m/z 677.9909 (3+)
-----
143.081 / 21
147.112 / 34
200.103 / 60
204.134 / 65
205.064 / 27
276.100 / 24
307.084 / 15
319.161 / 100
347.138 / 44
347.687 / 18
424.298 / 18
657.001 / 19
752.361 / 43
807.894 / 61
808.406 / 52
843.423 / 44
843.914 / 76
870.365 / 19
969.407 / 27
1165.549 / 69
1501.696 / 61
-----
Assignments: b2 (143.081) | y1 (147.112) | b3 (200.103) | y2 (204.134) | GM[Oxidation] internal (205.064) | AGM[Oxidation] internal (276.100) | y3 (319.161) | b4 (347.138) | y15^2+ (807.894) | y16^2+ (843.423) | y8 (870.365) | y11 (1165.549) | y14 (1501.696)
Proposed peptide: AAGM[Oxidation]ALAQHPVVNASC[Trioxidation]KDGK
Probability: 85%
Could also be: something unlisted 15%
Molecular formula: C82H138N26O30S2
Monoisotopic mass: 2030.9514 Da
Precursor mass error: -0.2 ppm
Matched intensity: 70%
Neutral mass: 2030.951 Da
Order not shown by the fragments: A7-H9, P10-V12, N13-K17

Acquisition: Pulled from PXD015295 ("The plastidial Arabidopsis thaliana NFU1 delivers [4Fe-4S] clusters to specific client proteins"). Sample source (organism): Arabidopsis thaliana. Sample conditions: material: seedlings; time: 14 days; extract: anti-GFP co-immunoprecipitate. Digestion protease: trypsin. Data were collected on Q Exactive. Fragment m/z values are singly charged equivalents where a charge could be assigned, and as recorded otherwise.